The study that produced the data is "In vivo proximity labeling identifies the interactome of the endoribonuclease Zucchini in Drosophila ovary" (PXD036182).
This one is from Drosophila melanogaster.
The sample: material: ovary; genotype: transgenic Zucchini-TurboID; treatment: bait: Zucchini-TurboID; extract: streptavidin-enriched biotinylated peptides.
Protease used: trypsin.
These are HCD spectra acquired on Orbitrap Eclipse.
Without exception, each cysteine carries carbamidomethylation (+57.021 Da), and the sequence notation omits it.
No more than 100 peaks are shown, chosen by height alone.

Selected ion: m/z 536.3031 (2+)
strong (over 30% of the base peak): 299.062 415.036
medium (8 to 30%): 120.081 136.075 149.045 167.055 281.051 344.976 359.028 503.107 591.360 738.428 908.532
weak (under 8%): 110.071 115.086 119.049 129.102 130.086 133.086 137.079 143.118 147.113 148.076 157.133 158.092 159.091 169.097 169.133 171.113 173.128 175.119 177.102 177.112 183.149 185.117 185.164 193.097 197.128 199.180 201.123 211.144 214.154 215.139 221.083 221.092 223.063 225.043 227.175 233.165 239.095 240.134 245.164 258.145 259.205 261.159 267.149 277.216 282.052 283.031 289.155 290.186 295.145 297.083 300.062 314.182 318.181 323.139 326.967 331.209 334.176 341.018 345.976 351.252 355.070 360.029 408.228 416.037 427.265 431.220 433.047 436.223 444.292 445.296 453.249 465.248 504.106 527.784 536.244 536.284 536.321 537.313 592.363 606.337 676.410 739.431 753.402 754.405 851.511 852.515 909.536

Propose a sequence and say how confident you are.
YGLFFLGVR, probability 99%

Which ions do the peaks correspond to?
* 120.081 = Imm-F
* 136.075 = Imm-Y
* 137.079 = Imm-Y M+1
* 158.092 = y1-NH3
* 175.119 = y1
* 193.097 = a2
* 221.092 = b2
* 314.182 = y3-NH3
* 318.181 = internal-GLF
* 331.209 = y3
* 334.176 = b3
* 408.228 = internal-LFF
* 427.265 = y4-NH3
* 444.292 = y4
* 445.296 = y4 M+1
* 465.248 = internal-GLFF
* 527.784 = p-NH3(2+)
* 591.360 = y5
* 592.363 = y5 M+1
* 738.428 = y6
* 739.431 = y6 M+1
* 851.511 = y7
* 852.515 = y7 M+1
* 908.532 = y8
* 909.536 = y8 M+1